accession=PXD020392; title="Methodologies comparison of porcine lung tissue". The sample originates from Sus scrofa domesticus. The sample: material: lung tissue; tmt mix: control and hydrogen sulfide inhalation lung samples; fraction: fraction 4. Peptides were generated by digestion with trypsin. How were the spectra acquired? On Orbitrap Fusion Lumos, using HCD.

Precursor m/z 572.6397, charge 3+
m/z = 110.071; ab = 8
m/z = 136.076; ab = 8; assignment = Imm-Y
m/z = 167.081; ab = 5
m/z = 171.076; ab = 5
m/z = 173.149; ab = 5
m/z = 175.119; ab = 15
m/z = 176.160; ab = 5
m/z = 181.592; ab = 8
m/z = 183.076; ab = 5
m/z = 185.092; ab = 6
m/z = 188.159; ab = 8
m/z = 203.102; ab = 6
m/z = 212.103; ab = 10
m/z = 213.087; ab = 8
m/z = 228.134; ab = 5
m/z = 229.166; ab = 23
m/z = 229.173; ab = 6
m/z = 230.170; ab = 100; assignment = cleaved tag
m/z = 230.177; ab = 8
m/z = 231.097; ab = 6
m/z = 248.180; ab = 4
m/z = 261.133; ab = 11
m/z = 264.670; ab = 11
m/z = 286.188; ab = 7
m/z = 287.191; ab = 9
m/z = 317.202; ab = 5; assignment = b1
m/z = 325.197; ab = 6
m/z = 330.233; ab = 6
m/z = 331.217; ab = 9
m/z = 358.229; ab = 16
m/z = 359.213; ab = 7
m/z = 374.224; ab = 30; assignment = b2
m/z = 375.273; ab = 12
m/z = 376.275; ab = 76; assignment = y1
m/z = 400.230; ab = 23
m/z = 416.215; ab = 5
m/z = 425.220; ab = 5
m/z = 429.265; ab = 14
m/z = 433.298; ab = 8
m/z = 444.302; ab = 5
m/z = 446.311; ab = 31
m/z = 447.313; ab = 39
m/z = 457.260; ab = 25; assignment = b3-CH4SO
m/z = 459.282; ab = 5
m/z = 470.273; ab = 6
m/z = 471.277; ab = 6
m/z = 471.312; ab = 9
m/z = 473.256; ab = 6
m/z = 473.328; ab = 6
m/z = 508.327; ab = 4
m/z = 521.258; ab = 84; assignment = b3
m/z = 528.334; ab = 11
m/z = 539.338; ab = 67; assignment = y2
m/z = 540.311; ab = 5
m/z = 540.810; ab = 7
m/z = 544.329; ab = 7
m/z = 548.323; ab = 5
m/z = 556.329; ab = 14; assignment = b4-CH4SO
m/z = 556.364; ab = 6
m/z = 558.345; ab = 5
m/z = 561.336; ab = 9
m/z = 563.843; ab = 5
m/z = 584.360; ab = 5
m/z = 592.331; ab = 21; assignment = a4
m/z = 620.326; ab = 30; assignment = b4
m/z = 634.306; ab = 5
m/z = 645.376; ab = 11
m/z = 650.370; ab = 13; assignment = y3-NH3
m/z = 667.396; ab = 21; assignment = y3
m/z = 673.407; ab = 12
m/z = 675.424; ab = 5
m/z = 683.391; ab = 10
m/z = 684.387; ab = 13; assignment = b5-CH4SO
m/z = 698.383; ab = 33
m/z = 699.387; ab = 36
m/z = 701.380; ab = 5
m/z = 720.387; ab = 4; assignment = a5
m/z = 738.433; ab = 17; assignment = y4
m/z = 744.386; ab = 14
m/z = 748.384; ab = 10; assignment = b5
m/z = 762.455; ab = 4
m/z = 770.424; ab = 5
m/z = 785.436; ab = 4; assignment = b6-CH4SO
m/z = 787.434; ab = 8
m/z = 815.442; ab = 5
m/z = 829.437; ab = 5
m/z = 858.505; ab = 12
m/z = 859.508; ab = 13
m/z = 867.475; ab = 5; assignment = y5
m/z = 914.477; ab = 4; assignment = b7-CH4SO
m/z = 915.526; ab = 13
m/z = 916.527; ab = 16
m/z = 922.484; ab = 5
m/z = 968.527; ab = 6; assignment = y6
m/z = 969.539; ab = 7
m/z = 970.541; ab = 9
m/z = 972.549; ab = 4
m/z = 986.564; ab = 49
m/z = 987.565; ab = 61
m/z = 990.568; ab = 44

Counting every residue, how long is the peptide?
Length: 11 residues.

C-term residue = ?
Lysine, symbol K.

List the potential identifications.
(tmt)-SGM(ox)VQTEAQYK(tmt)
Estimated confidence: near certain
Probable second peptide in the scan: (tmt)-GPSLDAK(tmt), 2+, precursor 573.35. Ions: y2 447.313, b3 471.277, b4 584.360, y4 675.424, b5 699.387, y5 762.455, b6 770.424, y6 859.508